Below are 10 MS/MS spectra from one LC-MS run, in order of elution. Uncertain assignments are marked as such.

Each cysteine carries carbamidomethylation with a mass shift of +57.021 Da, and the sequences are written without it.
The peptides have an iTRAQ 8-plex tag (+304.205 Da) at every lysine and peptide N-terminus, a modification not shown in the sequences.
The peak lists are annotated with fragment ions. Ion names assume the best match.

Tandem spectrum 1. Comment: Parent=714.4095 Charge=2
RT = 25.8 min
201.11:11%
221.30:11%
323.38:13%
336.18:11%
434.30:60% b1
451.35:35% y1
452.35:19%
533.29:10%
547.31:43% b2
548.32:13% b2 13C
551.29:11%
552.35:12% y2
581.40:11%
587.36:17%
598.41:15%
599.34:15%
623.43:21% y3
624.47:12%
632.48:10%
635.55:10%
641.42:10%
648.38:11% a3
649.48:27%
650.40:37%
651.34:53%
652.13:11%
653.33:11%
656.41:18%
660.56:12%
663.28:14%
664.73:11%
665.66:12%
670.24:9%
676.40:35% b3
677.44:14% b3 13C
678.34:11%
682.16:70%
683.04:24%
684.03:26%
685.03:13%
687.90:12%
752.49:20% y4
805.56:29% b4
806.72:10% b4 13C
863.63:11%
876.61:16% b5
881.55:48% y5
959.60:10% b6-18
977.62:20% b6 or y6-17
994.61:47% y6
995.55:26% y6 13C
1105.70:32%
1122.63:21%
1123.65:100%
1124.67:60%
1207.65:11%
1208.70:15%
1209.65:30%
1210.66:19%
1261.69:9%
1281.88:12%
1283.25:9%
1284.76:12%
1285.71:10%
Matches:
#1 ELEEATK (moderate, 80%)
#2 EIEEATK (very weak, 20%)
Mass alone cannot separate the I and L versions.

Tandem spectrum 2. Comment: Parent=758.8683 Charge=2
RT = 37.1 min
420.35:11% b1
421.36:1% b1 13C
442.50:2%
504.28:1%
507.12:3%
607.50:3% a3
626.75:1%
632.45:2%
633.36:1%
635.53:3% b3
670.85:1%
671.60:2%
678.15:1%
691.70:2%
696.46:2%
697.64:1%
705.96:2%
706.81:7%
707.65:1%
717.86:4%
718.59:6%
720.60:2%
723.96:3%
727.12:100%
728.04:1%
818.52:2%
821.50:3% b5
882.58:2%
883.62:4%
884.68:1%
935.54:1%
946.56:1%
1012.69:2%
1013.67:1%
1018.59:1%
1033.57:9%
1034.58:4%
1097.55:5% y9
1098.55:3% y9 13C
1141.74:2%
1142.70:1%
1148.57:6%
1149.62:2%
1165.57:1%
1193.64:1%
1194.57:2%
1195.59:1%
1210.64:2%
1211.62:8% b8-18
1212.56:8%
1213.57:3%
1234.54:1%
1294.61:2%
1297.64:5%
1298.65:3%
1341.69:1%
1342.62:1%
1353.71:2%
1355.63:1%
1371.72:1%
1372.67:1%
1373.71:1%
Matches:
#1 DSQGENM[Oxidation]FLR (strong, 90%)
Mods: oxidation on M7 | Calculated monoisotopic mass: 1515.7294 Da | Explained intensity: 14% | Bonds covered: 3 of 9

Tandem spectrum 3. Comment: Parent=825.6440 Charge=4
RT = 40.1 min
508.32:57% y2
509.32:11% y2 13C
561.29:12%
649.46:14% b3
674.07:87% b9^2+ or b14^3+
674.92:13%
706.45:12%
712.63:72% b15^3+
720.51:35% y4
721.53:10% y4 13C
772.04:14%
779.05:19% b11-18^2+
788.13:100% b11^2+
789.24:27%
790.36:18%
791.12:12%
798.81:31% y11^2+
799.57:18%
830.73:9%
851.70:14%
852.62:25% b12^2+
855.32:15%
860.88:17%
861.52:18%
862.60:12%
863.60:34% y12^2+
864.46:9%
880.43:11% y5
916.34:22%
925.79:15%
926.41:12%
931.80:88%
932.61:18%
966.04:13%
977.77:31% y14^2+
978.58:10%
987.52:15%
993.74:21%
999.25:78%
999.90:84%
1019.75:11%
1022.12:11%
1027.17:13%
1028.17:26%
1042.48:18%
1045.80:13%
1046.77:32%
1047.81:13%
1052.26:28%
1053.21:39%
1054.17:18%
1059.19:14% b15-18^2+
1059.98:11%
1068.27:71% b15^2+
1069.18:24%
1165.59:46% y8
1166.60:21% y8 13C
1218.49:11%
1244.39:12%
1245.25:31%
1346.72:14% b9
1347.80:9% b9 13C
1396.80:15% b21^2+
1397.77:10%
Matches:
#1 TSRPPVCEDIDECRDPSTCPDGK (very strong, 99%)
Mods: only the fixed ones | Calculated monoisotopic mass: 3298.5478 Da | Explained intensity: 44% | Bonds covered: 8 of 22

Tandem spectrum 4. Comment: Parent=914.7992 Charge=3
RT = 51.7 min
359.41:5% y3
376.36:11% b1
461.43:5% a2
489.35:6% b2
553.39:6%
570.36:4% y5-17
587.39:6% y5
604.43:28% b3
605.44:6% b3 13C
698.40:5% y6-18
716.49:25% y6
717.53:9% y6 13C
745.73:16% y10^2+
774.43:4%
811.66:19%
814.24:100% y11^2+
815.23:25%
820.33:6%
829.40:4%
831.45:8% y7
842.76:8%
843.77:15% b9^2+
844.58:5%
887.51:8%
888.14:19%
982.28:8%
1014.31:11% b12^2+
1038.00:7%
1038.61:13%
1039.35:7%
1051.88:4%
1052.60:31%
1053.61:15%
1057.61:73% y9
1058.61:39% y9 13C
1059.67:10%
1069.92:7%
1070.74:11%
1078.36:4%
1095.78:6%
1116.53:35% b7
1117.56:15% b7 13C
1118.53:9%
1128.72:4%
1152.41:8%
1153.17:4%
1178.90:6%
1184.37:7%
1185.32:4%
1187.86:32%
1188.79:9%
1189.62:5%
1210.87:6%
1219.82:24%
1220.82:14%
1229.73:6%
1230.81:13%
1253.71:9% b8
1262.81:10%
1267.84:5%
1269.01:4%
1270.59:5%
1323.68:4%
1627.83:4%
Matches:
#1 ALDM[Oxidation]SYDHKPEDEVELAR (very strong, 99%)
Mods: oxidation on M4 | Calculated monoisotopic mass: 2741.3792 Da | Explained intensity: 51% | Bonds covered: 10 of 17

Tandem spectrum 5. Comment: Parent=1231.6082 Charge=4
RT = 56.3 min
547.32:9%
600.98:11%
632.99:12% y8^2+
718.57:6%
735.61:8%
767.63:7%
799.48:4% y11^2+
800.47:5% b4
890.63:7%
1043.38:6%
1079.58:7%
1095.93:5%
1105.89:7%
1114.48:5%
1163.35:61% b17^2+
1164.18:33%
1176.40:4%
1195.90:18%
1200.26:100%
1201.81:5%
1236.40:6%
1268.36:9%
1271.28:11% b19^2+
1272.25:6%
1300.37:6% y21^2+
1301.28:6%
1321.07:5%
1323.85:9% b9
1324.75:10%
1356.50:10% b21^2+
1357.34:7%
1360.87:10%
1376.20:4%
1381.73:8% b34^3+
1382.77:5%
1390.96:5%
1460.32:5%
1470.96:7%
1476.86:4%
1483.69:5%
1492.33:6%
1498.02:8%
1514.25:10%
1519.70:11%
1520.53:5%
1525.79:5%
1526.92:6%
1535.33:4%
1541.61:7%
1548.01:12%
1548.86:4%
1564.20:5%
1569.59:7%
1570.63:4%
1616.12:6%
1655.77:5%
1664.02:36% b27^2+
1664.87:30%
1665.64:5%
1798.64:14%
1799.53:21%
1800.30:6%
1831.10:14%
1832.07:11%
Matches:
#1 LEPRPPVTEVPYRNQEDSEVAPSCVGDM[Oxidation]ADNPRDAM[Oxidation]LK (strong, 90%)
Mods: oxidation on M28 and oxidation on M36 | Calculated monoisotopic mass: 4922.4098 Da | Explained intensity: 23% | Bonds covered: 8 of 37

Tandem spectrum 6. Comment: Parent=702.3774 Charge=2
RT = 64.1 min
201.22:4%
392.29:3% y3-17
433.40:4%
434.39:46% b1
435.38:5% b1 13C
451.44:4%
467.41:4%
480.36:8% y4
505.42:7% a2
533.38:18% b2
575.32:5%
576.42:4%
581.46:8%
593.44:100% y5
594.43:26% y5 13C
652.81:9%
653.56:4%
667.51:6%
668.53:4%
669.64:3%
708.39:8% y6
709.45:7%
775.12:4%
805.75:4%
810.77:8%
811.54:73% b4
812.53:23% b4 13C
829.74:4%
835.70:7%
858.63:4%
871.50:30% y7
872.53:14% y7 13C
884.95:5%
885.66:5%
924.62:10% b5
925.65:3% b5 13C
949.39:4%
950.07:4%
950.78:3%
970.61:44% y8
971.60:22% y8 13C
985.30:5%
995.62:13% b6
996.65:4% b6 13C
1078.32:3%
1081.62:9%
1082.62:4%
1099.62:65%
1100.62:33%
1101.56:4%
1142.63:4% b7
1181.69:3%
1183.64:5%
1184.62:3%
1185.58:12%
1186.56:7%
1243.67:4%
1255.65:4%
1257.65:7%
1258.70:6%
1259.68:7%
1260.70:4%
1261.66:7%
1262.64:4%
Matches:
#1 EVYDIAFSR (very strong, 99%)
Mods: only the fixed ones | Calculated monoisotopic mass: 1402.7399 Da | Explained intensity: 59% | Bonds covered: 7 of 8

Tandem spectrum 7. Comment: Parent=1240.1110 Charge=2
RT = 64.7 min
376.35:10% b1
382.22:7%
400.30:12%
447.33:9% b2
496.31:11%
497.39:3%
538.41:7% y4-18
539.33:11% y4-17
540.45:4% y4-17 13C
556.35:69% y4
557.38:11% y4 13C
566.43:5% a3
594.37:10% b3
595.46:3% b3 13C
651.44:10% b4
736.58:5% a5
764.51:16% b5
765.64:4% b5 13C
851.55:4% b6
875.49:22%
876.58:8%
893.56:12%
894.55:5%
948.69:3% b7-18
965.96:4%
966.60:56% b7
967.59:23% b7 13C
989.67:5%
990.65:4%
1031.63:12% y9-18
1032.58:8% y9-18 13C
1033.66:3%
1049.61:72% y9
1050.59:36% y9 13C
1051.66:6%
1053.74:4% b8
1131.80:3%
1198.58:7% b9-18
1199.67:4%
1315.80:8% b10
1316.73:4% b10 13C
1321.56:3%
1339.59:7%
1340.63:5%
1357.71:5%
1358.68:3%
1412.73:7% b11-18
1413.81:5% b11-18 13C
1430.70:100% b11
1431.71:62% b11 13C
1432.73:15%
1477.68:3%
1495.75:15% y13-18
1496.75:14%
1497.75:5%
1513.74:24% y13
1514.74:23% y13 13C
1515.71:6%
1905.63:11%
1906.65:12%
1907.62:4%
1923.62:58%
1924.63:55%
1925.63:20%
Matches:
#1 AAFGISDSYVDGSSFDPQRR (very strong, 99%)
Mods: only the fixed ones | Calculated monoisotopic mass: 2478.2082 Da | Explained intensity: 66% | Bonds covered: 11 of 19

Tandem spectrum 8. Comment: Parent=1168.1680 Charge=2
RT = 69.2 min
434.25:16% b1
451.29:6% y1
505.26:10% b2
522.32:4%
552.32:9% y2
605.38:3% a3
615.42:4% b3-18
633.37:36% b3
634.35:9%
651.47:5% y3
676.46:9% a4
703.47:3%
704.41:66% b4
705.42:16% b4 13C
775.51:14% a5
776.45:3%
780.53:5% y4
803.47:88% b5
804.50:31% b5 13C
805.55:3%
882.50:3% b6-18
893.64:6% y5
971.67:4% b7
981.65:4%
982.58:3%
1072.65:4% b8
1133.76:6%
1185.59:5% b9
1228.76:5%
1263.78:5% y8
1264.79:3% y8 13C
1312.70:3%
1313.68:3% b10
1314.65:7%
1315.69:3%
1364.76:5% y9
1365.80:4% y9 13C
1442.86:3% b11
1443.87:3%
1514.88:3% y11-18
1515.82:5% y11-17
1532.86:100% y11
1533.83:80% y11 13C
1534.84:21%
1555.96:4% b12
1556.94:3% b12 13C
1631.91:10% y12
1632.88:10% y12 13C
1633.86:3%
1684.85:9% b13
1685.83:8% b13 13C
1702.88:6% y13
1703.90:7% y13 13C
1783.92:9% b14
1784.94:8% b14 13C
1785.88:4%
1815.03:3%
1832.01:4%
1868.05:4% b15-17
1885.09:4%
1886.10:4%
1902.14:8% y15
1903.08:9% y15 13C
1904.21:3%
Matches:
#1 EAQAVPATLQELEVTK (very strong, 99%)
Mods: only the fixed ones | Calculated monoisotopic mass: 2334.3256 Da | Explained intensity: 87% | Bonds covered: 14 of 15

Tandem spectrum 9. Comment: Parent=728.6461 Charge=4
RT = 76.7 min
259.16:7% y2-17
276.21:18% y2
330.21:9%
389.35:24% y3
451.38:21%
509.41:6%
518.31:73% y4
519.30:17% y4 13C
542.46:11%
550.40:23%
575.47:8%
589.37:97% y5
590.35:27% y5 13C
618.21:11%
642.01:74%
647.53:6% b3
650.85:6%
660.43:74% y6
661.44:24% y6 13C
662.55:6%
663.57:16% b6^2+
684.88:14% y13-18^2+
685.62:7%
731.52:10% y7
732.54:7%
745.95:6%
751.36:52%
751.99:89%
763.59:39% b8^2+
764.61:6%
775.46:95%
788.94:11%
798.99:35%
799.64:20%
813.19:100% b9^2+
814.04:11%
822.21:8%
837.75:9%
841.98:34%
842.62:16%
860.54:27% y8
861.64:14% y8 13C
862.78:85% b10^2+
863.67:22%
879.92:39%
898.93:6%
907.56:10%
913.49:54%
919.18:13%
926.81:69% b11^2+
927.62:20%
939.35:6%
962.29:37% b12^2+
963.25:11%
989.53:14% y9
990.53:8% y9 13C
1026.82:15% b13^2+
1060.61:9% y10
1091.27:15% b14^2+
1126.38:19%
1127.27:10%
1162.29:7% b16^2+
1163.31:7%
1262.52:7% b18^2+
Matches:
#1 NLDVM[Oxidation]KEAVVQAEEAAAEITR (very strong, 99%)
Mods: oxidation on M5 | Calculated monoisotopic mass: 2910.5582 Da | Explained intensity: 52% | Bonds covered: 14 of 20

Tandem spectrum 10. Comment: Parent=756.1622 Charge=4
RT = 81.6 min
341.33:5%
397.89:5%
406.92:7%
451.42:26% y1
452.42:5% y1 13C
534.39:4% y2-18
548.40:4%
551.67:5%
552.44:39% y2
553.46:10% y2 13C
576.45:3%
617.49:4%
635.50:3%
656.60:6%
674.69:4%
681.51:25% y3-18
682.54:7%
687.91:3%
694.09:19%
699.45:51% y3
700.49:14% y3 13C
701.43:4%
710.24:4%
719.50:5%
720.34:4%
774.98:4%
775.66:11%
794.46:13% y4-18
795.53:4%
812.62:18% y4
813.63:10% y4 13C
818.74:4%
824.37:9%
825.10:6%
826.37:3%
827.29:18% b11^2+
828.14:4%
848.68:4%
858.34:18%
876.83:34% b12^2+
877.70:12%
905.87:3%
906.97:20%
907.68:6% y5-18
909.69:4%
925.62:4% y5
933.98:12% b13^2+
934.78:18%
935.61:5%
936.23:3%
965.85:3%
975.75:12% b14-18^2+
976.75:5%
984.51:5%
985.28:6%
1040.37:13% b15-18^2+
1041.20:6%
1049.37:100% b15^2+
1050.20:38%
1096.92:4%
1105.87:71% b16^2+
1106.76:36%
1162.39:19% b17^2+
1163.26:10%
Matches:
#1 ETLVYLTHLDYVDTEIIM[Oxidation]TK (very strong, 99%)
Mods: oxidation on M18 | Calculated monoisotopic mass: 3020.6242 Da | Explained intensity: 60% | Bonds covered: 8 of 19

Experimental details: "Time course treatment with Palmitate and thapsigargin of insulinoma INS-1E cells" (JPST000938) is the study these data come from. Biological source: Rattus rattus. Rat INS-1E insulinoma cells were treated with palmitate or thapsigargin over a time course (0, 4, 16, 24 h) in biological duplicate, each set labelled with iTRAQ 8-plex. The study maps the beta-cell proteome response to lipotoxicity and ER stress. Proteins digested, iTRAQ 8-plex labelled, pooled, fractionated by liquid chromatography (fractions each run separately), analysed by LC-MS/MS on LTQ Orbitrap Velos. The sample: material: INS-1E insulinoma cells; strain: INS-1E. Protein digestion was performed with trypsin. Tandem mass spectra were obtained on LTQ Orbitrap Velos by means of CID fragmentation. Fragment tolerance: 0.5 m/z.